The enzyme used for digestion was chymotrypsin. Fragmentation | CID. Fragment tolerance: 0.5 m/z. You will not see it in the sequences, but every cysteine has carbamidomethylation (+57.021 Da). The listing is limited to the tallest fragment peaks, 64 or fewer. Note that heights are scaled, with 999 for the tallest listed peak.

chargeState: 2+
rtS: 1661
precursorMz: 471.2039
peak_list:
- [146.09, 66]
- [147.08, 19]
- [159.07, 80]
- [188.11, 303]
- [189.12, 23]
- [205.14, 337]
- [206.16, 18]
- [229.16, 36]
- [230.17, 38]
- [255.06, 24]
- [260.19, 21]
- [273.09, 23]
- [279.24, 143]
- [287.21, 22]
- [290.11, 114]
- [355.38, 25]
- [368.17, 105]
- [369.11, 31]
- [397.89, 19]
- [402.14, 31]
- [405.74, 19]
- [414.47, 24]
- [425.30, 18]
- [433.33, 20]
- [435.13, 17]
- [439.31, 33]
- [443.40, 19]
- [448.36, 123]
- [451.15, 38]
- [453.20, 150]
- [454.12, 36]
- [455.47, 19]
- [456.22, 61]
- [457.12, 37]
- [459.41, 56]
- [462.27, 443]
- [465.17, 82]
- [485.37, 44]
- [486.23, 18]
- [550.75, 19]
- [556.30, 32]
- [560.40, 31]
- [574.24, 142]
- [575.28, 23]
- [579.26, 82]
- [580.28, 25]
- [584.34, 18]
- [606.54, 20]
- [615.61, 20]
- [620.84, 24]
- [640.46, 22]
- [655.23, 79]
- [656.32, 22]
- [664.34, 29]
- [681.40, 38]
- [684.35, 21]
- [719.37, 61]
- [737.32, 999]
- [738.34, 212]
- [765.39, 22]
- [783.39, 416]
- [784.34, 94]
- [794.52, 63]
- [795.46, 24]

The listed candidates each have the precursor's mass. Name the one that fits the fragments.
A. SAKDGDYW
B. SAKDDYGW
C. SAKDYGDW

A, which is SAKDGDYW. The number of matched b and y ions is 11 for A, 9 for B and 8 for C.

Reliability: 99%
What each peak is: 205.14 [y1]; 368.17 [y2]; 655.23 [y5]; 783.39 [y6]; 287.21 [b3]; 402.14 [b4]; 574.24 [b6]; 737.32 [b7]; 188.11 [y1-NH3]; 465.17 [y3-H2O]; 765.39 [y6-H2O]; 556.30 [b6-H2O]; 719.37 [b7-H2O]; 462.27 [prec-H2O²⁺]; 369.11 [y2 13C]; 575.28 [b6 13C]; 656.32 [y5 13C]; 738.34 [b7 13C]; 784.34 [y6 13C]